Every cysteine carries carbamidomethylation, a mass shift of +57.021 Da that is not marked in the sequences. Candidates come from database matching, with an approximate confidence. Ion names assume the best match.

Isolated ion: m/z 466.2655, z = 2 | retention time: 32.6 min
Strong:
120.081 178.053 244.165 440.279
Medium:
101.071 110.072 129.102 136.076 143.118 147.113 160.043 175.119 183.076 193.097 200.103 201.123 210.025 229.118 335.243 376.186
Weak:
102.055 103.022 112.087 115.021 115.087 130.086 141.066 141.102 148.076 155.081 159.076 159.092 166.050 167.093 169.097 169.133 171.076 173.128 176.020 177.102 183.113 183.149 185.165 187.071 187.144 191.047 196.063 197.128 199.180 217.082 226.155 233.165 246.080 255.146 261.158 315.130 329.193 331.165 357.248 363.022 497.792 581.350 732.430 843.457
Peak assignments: 147.113 is y1 | 244.165 is y2 | 357.248 is y3 | 732.430 is y6 | 200.103 is b2 | 315.130 is b3 | 129.102 is y1-H2O | 130.086 is y1-NH3 | 226.155 is y2-H2O | 843.457 is y7-NH3 | 183.076 is b2-NH3 | 376.186 is int DLF | 101.071 is Imm-Q | 120.081 is Imm-F
Sequence: AQDLFIPK
How sure: 95%
PTMs: none
Calculated monoisotopic mass: 930.5175 Da
Explained intensity: 35%
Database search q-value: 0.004
Stretches of unproven order: A1-Q2, L4-F5

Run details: In terms of species, the sample is from Macrostomum lignano. Experimental condition: strain: DV1; material: adhesive footprints. The protease here was trypsin. The spectra come from Q Exactive, and fragmentation was by HCD.